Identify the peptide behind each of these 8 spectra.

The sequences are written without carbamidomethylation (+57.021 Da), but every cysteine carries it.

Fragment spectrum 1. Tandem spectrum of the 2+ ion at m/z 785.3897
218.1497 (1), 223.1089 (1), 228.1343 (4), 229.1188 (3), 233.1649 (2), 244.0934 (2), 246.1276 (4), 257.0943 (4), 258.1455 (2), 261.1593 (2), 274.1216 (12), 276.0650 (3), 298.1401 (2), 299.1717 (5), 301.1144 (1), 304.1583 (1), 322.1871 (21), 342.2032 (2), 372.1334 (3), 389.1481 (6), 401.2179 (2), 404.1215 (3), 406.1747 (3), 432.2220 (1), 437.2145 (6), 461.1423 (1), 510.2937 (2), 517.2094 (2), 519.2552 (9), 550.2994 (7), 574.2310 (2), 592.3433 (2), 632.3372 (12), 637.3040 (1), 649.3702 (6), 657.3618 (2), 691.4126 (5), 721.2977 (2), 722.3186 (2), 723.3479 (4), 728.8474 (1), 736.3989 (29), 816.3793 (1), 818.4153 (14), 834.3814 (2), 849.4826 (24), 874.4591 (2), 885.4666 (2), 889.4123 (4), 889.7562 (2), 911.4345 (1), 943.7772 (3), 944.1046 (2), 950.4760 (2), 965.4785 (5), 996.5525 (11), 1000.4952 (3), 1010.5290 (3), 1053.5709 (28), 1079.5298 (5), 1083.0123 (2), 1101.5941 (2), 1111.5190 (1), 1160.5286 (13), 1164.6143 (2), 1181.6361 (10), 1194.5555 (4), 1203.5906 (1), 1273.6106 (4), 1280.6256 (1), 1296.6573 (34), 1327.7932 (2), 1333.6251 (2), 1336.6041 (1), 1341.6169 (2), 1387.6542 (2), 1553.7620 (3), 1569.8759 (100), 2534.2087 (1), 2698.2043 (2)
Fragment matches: 322.1871 is y2 +FR | 437.2145 is y3 +D | 550.2994 is y4 +L | 649.3702 is y5 +V | 736.3989 is y6 +S | 849.4826 is y7 +I | 996.5525 is y8 +F | 1053.5709 is y9 +G | 1181.6361 is y10 +Q | 1296.6573 is y11 +D | 728.8474 is y12^2 +C | 274.1216 is b2 +LC | 389.1481 is b3 +D | 517.2094 is b4 +Q | 574.2310 is b5 +G | 721.2977 is b6 +F | 834.3814 is b7 +I | 632.3372 is y5-17 | 1164.6143 is y10-17 | 246.1276 is a2 | 229.1188 is int LD | 233.1649 is int FI-28 | 244.0934 is int DQ | 261.1593 is int FI | 276.0650 is int CD | 301.1144 is int DQG | 404.1215 is int CDQ | 461.1423 is int CDQG
Call: LCDQGFISVLDFR 0.99
Precursor error: -0.6 ppm
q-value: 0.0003

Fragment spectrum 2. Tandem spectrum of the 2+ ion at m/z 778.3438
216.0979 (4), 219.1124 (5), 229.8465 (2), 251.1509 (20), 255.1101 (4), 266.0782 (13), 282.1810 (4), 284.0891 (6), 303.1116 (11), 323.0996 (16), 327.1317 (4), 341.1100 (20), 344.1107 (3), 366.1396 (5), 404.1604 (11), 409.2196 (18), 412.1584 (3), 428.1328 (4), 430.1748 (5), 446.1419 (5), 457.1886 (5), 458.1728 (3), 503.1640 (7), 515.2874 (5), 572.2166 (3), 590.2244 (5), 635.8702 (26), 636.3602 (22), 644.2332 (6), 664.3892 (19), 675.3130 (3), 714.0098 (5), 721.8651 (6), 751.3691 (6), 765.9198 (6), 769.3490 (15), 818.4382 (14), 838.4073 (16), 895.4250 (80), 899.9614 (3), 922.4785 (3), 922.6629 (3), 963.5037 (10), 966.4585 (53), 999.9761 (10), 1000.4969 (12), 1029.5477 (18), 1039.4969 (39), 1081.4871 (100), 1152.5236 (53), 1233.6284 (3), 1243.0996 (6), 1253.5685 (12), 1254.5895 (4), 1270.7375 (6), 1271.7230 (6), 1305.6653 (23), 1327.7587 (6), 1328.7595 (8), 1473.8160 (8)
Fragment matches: 409.2196 is y3 +SFR | 751.3691 is y6 +DNI | 838.4073 is y7 +S | 895.4250 is y8 +G | 966.4585 is y9 +A | 1081.4871 is y10 +D | 1152.5236 is y11 +A | 1253.5685 is y12 +T | 303.1116 is b3 +MGN | 404.1604 is b4 +T | 590.2244 is b6 +AD | 675.3130 is y13-18^2 | 457.1886 is b5-18 | 458.1728 is b5-17 | 572.2166 is b6-18 | 644.2332 is b7-17 | 769.3490 is prec-18^2 | 216.0979 is int NT
Call: MGNTADAGSDNISFR 0.99
Precursor error: -0.1 ppm
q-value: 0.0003

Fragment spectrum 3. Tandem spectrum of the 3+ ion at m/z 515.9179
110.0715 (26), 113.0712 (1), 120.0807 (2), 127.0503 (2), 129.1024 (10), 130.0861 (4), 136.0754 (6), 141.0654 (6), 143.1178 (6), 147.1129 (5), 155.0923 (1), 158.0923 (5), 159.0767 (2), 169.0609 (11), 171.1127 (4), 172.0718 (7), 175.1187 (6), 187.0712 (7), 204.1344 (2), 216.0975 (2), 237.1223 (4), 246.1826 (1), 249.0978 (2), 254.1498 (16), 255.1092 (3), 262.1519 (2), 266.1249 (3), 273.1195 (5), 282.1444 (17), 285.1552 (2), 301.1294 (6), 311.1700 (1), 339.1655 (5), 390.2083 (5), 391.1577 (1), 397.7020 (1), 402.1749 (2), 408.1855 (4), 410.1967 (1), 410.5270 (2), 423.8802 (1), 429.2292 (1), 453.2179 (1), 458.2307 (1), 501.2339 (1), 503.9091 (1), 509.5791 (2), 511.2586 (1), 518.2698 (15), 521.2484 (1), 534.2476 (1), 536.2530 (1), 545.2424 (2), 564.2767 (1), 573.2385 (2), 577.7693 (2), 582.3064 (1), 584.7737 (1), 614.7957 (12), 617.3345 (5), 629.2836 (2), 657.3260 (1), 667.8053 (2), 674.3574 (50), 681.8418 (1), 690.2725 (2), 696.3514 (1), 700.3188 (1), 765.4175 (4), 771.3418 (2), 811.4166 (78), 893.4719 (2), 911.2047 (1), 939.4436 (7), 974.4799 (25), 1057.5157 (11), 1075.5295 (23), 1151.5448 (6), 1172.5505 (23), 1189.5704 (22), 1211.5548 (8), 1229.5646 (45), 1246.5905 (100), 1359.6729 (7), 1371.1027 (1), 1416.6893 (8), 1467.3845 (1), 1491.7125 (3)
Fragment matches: 175.1187 is y1 +R | 262.1519 is y2 +S | 390.2083 is y3 +Q | 518.2698 is y4 +Q | 617.3345 is y5 +V | 674.3574 is y6 +G | 811.4166 is y7 +H | 974.4799 is y8 +Y | 1075.5295 is y9 +T | 1189.5704 is y10 +N | 1246.5905 is y11 +G | 1359.6729 is y12 +L | 1416.6893 is y13 +G | 187.0712 is b2 +EG | 158.0923 is y1-17 | 657.3260 is y6-17 | 397.7020 is y7-17^2 | 1057.5157 is y9-18 | 1172.5505 is y10-17 | 1229.5646 is y11-17 | 614.7957 is y11-18^2 | 169.0609 is b2-18 | 282.1444 is b3-18 | 339.1655 is b4-18 | 159.0767 is a2 | 143.1178 is int GL-28 | 171.1127 is int GL | 172.0718 is int GN | 216.0975 is int NT | 255.1092 is int GNT-18 | 273.1195 is int GNT | 285.1552 is int LGN | 301.1294 is int YH | 402.1749 is int TYH | 110.0715 is immonium H | 136.0754 is immonium Y
Call: EGLGNTYHGVQQSR 0.99
Precursor error: -0.8 ppm
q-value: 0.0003

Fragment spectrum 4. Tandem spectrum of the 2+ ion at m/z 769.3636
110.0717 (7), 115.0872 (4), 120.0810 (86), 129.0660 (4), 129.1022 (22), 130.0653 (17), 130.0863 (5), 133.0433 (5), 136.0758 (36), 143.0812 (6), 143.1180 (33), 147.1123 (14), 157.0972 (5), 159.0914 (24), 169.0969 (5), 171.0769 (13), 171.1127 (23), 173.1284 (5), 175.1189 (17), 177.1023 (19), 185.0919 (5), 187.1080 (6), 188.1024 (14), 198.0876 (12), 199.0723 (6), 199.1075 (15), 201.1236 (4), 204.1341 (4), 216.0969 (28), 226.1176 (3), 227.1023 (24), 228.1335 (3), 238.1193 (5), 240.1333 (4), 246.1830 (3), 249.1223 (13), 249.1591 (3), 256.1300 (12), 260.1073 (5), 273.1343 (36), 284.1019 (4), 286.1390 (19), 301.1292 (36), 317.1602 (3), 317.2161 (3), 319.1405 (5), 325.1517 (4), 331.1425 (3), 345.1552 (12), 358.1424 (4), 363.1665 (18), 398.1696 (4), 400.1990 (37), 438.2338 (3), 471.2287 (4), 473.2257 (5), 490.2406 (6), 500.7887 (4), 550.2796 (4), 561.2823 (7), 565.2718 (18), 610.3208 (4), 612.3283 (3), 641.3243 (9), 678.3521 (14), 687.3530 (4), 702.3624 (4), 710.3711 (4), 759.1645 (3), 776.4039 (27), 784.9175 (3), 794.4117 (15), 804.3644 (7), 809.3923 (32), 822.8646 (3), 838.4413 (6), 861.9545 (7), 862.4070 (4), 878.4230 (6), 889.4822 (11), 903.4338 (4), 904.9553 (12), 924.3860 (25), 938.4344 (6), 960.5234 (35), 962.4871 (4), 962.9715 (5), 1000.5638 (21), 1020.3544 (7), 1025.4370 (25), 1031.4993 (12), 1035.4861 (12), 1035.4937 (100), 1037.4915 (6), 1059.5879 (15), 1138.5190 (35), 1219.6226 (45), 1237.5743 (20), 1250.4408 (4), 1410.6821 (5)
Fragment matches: 175.1189 is y1 +R | 550.2796 is y4 +MML | 924.3860 is y8 | 1025.4370 is y9 +T | 1138.5190 is y10 +L | 1237.5743 is y11 +V | 301.1292 is b2 +NW | 400.1990 is b3 +V | 284.1019 is b2-17 | 273.1343 is a2 | 159.0914 is immonium W
Call: NWVLTGSDDMMLR 0.99
Precursor error: +4.0 ppm
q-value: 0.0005

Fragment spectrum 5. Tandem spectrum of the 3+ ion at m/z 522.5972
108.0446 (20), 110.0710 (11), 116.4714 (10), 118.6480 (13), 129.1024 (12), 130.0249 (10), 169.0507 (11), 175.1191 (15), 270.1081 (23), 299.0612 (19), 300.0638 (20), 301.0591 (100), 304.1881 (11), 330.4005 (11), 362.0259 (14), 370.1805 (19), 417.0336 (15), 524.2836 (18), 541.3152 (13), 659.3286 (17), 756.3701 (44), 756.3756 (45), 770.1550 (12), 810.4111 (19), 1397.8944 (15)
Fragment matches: 175.1191 is y1 +R | 659.3286 is y5 | 756.3756 is y6 +P | 541.3152 is b5 | 810.4111 is b8 +PGD | 370.1805 is y6-17^2 | 524.2836 is b5-17 | 270.1081 is int PGD
Call: KALNNPGDPNNQQR 0.90
Precursor error: -0.5 ppm
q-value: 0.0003

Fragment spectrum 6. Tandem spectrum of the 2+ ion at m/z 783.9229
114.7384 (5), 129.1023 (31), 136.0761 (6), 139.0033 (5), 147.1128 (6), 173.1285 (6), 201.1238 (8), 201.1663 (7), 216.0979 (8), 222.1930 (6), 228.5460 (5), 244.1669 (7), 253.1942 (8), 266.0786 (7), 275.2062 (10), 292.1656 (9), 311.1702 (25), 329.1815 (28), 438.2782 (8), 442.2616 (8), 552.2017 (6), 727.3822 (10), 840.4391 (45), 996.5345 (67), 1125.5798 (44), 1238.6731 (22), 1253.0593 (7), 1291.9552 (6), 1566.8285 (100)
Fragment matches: 147.1128 is y1 +K | 275.2062 is y2 +K | 438.2782 is y3 +Y | 840.4391 is y7 | 996.5345 is y9 +GV | 1125.5798 is y10 +E | 1238.6731 is y11 +L | 727.3822 is y13^2 +SQ | 201.1238 is b2 +LS | 329.1815 is b3 +Q | 442.2616 is b4 +L | 129.1023 is y1-18 | 311.1702 is b3-18 | 173.1285 is a2 | 1566.8285 is prec | 216.0979 is int SQ | 292.1656 is int YK | 136.0761 is immonium Y
Call: LSQLEGVTSDVYKK 0.99
Precursor error: +0.7 ppm
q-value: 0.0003

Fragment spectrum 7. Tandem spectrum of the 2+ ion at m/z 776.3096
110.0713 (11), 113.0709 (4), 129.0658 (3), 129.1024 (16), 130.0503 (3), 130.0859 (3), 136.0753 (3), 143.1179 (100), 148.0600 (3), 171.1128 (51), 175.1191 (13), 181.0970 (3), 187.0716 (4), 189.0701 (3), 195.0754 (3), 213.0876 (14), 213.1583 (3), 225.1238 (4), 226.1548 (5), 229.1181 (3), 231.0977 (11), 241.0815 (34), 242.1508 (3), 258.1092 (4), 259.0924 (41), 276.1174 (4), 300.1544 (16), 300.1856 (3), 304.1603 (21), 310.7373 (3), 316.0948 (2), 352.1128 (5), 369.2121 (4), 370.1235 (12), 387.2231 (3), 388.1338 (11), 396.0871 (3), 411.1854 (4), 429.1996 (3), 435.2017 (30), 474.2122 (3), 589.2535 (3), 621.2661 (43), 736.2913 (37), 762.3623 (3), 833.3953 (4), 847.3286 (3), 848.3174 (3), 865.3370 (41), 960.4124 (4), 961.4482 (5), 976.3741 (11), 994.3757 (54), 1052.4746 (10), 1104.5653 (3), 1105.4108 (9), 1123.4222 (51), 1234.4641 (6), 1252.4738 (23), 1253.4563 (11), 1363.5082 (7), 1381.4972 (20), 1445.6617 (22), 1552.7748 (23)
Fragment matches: 148.0600 is y1 +E | 304.1603 is y2 +R | 435.2017 is y3 +M | 621.2661 is y5 +GE | 736.2913 is y6 +D | 865.3370 is y7 +E | 994.3757 is y8 +E | 1123.4222 is y9 +E | 1252.4738 is y10 +E | 1381.4972 is y11 +E | 171.1128 is b2 +GI | 300.1544 is b3 +E | 429.1996 is b4 +E | 130.0503 is y1-18 | 847.3286 is y7-18 | 848.3174 is y7-17 | 976.3741 is y8-18 | 1105.4108 is y9-18 | 1234.4641 is y10-18 | 1363.5082 is y11-18 | 411.1854 is b4-18 | 143.1179 is a2 | 187.0716 is int GE | 231.0977 is int EE-28 | 241.0815 is int EE-18 | 259.0924 is int EE | 370.1235 is int EEE-18 | 388.1338 is int EEE | 474.2122 is int GEMR
Call: GIEEEEEDGEMRE 0.99
Precursor error: +0.3 ppm
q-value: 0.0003

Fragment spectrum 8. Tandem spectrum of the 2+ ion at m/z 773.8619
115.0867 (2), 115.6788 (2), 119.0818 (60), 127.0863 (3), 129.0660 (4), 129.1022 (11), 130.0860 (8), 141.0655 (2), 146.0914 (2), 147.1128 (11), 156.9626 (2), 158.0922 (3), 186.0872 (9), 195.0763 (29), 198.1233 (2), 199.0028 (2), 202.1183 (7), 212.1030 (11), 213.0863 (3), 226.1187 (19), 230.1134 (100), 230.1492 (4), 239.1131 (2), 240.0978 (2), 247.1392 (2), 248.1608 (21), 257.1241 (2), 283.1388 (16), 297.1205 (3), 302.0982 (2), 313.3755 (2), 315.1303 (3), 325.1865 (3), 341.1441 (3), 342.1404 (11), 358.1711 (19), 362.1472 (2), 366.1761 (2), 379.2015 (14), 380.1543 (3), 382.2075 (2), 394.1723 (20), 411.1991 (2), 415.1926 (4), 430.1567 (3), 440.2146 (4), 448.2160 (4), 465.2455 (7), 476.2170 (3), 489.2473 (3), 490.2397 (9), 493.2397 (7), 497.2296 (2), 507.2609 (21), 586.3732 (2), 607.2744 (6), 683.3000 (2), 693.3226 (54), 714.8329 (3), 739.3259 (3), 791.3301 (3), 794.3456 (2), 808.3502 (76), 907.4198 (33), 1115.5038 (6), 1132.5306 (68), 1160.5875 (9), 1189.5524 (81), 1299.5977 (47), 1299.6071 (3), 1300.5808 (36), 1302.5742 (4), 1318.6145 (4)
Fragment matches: 147.1128 is y1 +K | 248.1608 is y2 +T | 379.2015 is y3 +M | 507.2609 is y4 +Q | 693.3226 is y6 +GE | 808.3502 is y7 +D | 907.4198 is y8 +V | 1132.5306 is y10 +PQ | 1189.5524 is y11 +G | 230.1134 is b2 +TQ | 358.1711 is b3 +Q | 415.1926 is b4 +G | 129.1022 is y1-18 | 130.0860 is y1-17 | 230.1492 is y2-18 | 489.2473 is y4-18 | 791.3301 is y7-17 | 1115.5038 is y10-17 | 1299.5977 is y12-18 | 1300.5808 is y12-17 | 212.1030 is b2-18 | 213.0863 is b2-17 | 341.1441 is b3-17 | 202.1183 is a2 | 158.0922 is int QG-28 | 186.0872 is int QG | 198.1233 is int PQ-28 | 226.1187 is int PQ | 257.1241 is int QQ | 283.1388 is int QGP | 297.1205 is int GEQ-18 | 302.0982 is int DGE | 315.1303 is int GEQ | 325.1865 is int PQV | 382.2075 is int GPQV | 411.1991 is int QQGP | 430.1567 is int DGEQ | 440.2146 is int PQVD
Call: TQQGPQVDGEQMTK 0.99
Precursor error: -0.0 ppm
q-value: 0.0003

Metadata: Species: Nematostella vectensis. Digestion was done with trypsin. Measurements were performed with Q Exactive as the instrument. Multiply charged fragments may be listed at their singly charged m/z, since the data were charge-deconvoluted.